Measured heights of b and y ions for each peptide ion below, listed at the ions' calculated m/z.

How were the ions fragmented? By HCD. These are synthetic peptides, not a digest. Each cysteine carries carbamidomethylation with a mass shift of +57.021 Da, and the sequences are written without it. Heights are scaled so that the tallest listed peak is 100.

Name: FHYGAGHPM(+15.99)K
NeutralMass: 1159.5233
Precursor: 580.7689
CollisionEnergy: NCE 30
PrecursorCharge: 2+
mzs: [147.113, 285.135, 391.201, 448.198, 507.235, 713.340, 770.337, 876.403]
intensities: [4, 100, 33, 22, 35, 28, 26, 61]
annotation: ["y1", "b2", "y3", "b3", "y9^2", "y7", "b7", "y8"]

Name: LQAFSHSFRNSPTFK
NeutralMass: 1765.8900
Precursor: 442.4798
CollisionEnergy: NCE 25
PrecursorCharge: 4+
mzs: [147.113, 242.150, 294.181, 313.187, 342.677, 407.544, 436.555, 485.577, 491.913, 498.767, 509.256, 540.935, 542.283, 551.943, 610.812, 654.328, 727.862, 737.365, 763.381]
intensities: [6, 15, 3, 1, 1, 3, 11, 11, 1, 3, 100, 4, 16, 13, 8, 35, 16, 4, 5]
annotation: ["y1", "b2", "y2", "b3", "b6^2", "y10^3", "y11^3", "y12^3", "b13^3", "y8^2", "y13^3", "b14^3", "y9^2", "y14^3", "y10^2", "y11^2", "y12^2", "b13^2", "y13^2"]

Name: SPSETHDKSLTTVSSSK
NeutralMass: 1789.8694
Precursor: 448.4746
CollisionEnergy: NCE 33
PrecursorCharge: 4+
mzs: [147.113, 185.092, 204.608, 234.145, 254.142, 272.124, 304.666, 321.177, 401.167, 408.209, 430.561, 441.701, 464.244, 485.217, 507.277, 536.269, 541.759, 568.620, 592.283, 608.325, 642.807, 645.338, 692.341, 695.862, 709.373, 754.300, 803.900, 822.457, 882.395, 909.489, 1037.584, 1082.511, 1152.611]
intensities: [16, 25, 2, 30, 3, 2, 1, 24, 2, 100, 1, 4, 2, 3, 34, 2, 6, 2, 3, 26, 2, 4, 1, 4, 10, 3, 3, 2, 2, 3, 1, 2, 1]
annotation: ["y1", "b2", "y4^2", "y2", "y5^2", "b3", "y6^2", "y3", "b4", "y4", "y12^3", "b8^2", "y13^3", "b9^2", "y5", "y15^3", "b10^2", "y16^3", "b11^2", "y6", "b12^2", "y12^2", "b13^2", "y13^2", "y7", "b7", "y15^2", "y8", "b8", "y9", "y10", "b10", "y11"]

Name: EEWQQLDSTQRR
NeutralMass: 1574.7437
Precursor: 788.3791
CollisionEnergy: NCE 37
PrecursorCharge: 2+
mzs: [175.119, 259.092, 331.220, 381.696, 438.238, 445.172, 459.279, 502.268, 560.326, 566.297, 573.230, 647.358, 659.337, 701.289, 723.858, 762.385, 814.373, 875.469, 929.400, 1003.528, 1131.587, 1317.666, 1401.639]
intensities: [100, 49, 5, 5, 6, 19, 4, 11, 3, 15, 15, 84, 70, 5, 25, 11, 3, 6, 2, 6, 4, 1, 7]
annotation: ["y1", "b2", "y2", "y6^2", "y7^2", "b3", "y3", "y8^2", "y4", "y9^2", "b4", "y5", "y10^2", "b5", "y11^2", "y6", "b6", "y7", "b7", "y8", "y9", "y10", "b11"]

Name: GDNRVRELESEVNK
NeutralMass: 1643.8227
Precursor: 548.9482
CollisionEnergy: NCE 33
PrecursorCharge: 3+
mzs: [147.113, 173.056, 245.137, 261.156, 349.688, 360.224, 414.210, 443.200, 470.752, 489.267, 535.273, 542.268, 552.288, 576.299, 578.789, 601.822, 643.310, 692.844, 698.369, 705.341, 749.866, 818.425, 947.468, 1285.613]
intensities: [20, 1, 1, 16, 3, 4, 3, 2, 2, 1, 12, 1, 1, 2, 11, 1, 100, 26, 1, 2, 28, 1, 1, 1]
annotation: ["y1", "b2", "y4^2", "y2", "b6^2", "y3", "b7^2", "b4", "b8^2", "y4", "b9^2", "b5", "y9^2", "y5", "b10^2", "y10^2", "b11^2", "b12^2", "b6", "y6", "b13^2", "y7", "y8", "b11"]

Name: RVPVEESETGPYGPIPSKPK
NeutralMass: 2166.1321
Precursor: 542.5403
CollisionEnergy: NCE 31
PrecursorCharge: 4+
mzs: [147.113, 177.118, 226.653, 244.166, 256.177, 278.676, 291.174, 353.230, 355.695, 372.261, 383.745, 399.211, 412.255, 452.298, 459.293, 463.733, 493.787, 514.256, 556.345, 570.824, 581.341, 591.293, 621.348, 672.825, 685.869, 710.383, 729.385, 766.482, 793.907, 797.415, 823.504, 858.428, 898.447, 926.458, 986.567, 1027.505, 1083.620, 1140.641, 1241.689]
intensities: [5, 6, 1, 26, 30, 14, 3, 3, 3, 4, 3, 3, 3, 51, 5, 1, 5, 4, 100, 24, 49, 1, 30, 1, 8, 26, 17, 18, 8, 9, 39, 3, 2, 7, 11, 1, 4, 2, 1]
annotation: ["y1", "b3^2", "b4^2", "y2", "b2", "y5^2", "b5^2", "b3", "b6^2", "y3", "y7^2", "b7^2", "y8^2", "b4", "y4", "b8^2", "y9^2", "b9^2", "y5", "y11^2", "b5", "b11^2", "y12^2", "b12^2", "y13^2", "b6", "y14^2", "y7", "y15^2", "b7", "y8", "y16^2", "b17^2", "b8", "y9", "b9", "y10", "y11", "y12"]

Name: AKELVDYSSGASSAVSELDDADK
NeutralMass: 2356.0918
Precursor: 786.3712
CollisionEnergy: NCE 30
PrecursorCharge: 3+
mzs: [147.113, 200.139, 262.140, 329.182, 333.177, 442.266, 448.204, 541.334, 563.231, 656.361, 676.315, 805.357, 819.425, 892.389, 991.458, 993.489, 1062.495, 1121.547, 1149.527, 1208.579, 1236.559, 1366.649]
intensities: [13, 8, 6, 5, 11, 5, 11, 8, 22, 8, 29, 26, 10, 100, 48, 11, 20, 8, 8, 6, 8, 8]
annotation: ["y1", "b2", "y2", "b3", "y3", "b4", "y4", "b5", "y5", "b6", "y6", "y7", "b7", "y8", "y9", "b9", "y10", "b11", "y11", "b12", "y12", "b14"]

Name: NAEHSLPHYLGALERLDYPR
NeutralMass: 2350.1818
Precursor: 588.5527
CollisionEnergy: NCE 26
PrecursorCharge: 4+
mzs: [175.119, 186.087, 272.172, 315.130, 435.235, 443.712, 525.244, 531.291, 566.809, 567.302, 581.786, 595.320, 634.007, 639.659, 651.862, 679.694, 702.357, 722.708, 726.364, 733.394, 746.387, 801.923, 850.449, 886.417, 950.507]
intensities: [10, 27, 6, 19, 39, 59, 43, 6, 9, 48, 28, 81, 16, 12, 100, 58, 9, 38, 6, 97, 22, 17, 31, 8, 7]
annotation: ["y1", "b2", "y2", "b3", "y3", "b8^2", "b9^2", "y8^2", "y9^2", "y14^3", "b10^2", "y10^2", "y16^3", "b17^3", "y11^2", "y17^3", "b13^2", "y18^3", "b19^3", "y12^2", "y19^3", "y13^2", "y14^2", "b8", "y16^2"]

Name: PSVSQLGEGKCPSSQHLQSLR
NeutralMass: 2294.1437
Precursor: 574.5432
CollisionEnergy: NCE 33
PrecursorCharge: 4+
mzs: [175.119, 185.092, 284.160, 288.203, 371.193, 375.235, 377.222, 384.876, 438.219, 441.251, 480.917, 484.767, 499.251, 499.925, 503.294, 528.283, 542.939, 560.598, 561.946, 572.277, 576.810, 598.293, 599.641, 612.335, 616.378, 642.327, 656.825, 669.357, 671.337, 704.360, 720.872, 733.371, 749.383, 753.437, 771.865, 798.399, 813.904, 840.394, 842.415, 855.421, 881.495, 898.957, 962.987, 968.527, 983.516, 1006.503, 1055.559, 1152.612, 1312.643, 1497.759]
intensities: [26, 54, 15, 4, 9, 23, 29, 4, 7, 2, 4, 10, 25, 10, 66, 19, 3, 5, 16, 6, 100, 2, 22, 10, 69, 5, 57, 4, 49, 20, 10, 31, 42, 43, 4, 6, 12, 2, 83, 4, 9, 39, 2, 12, 4, 17, 10, 48, 14, 2]
annotation: ["y1", "b2", "b3", "y2", "b4", "y3", "y6^2", "y10^3", "y11^3", "y7^2", "y12^3", "y8^2", "b5", "y13^3", "y4", "y9^2", "y14^3", "b16^3", "y15^3", "b11^2", "y10^2", "b17^3", "y16^3", "b6", "y5", "y17^3", "y11^2", "b7", "y18^3", "y19^3", "y12^2", "y20^3", "y13^2", "y6", "b15^2", "b8", "y14^2", "b16^2", "y15^2", "b9", "y7", "y16^2", "y17^2", "y8", "b10", "y18^2", "y9", "y10", "y11", "y13"]

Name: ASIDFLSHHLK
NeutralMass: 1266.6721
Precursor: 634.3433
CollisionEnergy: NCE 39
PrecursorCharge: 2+
mzs: [147.113, 159.076, 260.197, 272.160, 387.187, 397.256, 534.315, 621.347, 734.431, 881.499, 996.526, 1109.610]
intensities: [63, 40, 38, 8, 26, 100, 33, 71, 41, 46, 65, 9]
annotation: ["y1", "b2", "y2", "b3", "b4", "y3", "y4", "y5", "y6", "y7", "y8", "y9"]

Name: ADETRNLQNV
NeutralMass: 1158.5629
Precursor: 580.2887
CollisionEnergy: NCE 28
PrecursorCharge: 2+
mzs: [118.086, 187.071, 232.129, 316.114, 360.188, 400.698, 464.728, 521.749, 573.263, 687.306, 743.416, 800.390, 844.464, 928.448, 973.506, 1042.491]
intensities: [5, 23, 43, 5, 7, 10, 12, 11, 8, 12, 7, 40, 10, 100, 10, 15]
annotation: ["y1", "b2", "y2", "b3", "y3", "b7^2", "b8^2", "b9^2", "b5", "b6", "y6", "b7", "y7", "b8", "y8", "b9"]

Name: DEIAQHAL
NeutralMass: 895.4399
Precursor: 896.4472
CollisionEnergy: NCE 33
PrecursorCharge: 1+
mzs: [245.077, 340.198, 358.161, 429.198, 539.294, 694.315, 765.353]
intensities: [53, 100, 69, 41, 12, 57, 37]
annotation: ["b2", "y3", "b3", "b4", "y5", "b6", "b7"]